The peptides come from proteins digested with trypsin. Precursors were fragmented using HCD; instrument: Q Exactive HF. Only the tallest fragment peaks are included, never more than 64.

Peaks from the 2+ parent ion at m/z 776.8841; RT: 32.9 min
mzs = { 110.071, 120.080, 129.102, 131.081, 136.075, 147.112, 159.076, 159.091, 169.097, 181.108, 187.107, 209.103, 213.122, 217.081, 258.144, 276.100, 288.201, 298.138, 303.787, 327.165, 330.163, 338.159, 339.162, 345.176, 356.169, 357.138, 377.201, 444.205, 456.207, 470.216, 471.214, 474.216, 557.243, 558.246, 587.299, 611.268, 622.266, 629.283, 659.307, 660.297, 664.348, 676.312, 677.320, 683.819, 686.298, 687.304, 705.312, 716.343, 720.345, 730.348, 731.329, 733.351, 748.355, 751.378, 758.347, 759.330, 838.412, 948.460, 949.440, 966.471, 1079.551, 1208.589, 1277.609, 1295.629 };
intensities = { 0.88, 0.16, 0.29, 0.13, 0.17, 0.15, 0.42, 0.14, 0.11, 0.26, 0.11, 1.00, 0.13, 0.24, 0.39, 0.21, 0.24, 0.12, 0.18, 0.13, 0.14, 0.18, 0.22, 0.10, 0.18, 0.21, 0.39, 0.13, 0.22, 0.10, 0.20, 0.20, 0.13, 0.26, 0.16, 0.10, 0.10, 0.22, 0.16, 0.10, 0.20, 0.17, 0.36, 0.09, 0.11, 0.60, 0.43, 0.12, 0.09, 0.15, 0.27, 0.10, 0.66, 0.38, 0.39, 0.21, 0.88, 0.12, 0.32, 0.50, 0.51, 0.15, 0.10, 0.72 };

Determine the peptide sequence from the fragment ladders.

In neutral form, the 2+ precursor at m/z 776.8841 has a mass of 1551.754 Da.

y ladder, read from the C-terminal end, beginning with water plus a proton (19.018):
y1 147.112: +128.094 = K
y3 377.201: +230.089 = a gap that may be E + T, or M + V (this step gives no order)
y ion 664.348: +287.147 = a gap that may be M + R (this step gives no order)
y ion 751.378: +87.030 = S
y ion 838.412: +87.034 = S
y ion 966.471: +128.059 = Q
y ion 1079.551: +113.080 = L/I
y ion 1208.589: +129.038 = E
y ion 1295.629: +87.040 = S
From: last y ion; to: whole peptide (MH+); difference: 257.13 = a gap that may be A + W, or E + K, or R + T (this step gives no order)

For the b series, read from the N-terminus and start from a proton (1.007):
b2 159.076: +158.069 = a gap that may be A + S, or G + T (this step gives no order)
b3 258.144: +99.068 = V
b4 345.176: +87.032 = S
b5 474.216: +129.040 = E
b6 587.299: +113.083 = L/I
b ion 1277.609: +690.310 = a stretch that the mass alone does not identify
Spacing between the final b ion and MH+ minus water: 257.14 = a gap that may be E + K, or R + T (this step gives no order)

Across the two ladders, b 1277.609 to the complement of y 377.201: 101.04 = T
Across the two ladders, b 1277.609 to the complement of y 147.112: 129.05 = E

So far the sequence reads [158.069 Da]VSELQSS[287.147 Da]TEK, with masses in place of the unread parts. Mass does not tell L from I, so L stands for either.

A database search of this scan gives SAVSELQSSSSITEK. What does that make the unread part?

158.069: SA, 158.069 by calculation
287.147: SSI, 287.148 by calculation
Calculated mass 1551.763 Da; observed 1551.754 Da.

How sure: 99%
Fragment annotation:
838.412,y8
1295.629,y12
1079.551,y10
966.471,y9
159.076,b2
377.201,y3
258.144,b3
751.378,y7
949.440,y9-17
129.102,y1-18
456.207,b5-18
664.348,y6
474.216,b5
587.299,b6
147.112,y1
1208.589,y11
330.163,internal SEL
327.165,b4-18
131.081,a2
948.460,y9-18
345.176,b4
1277.609,b13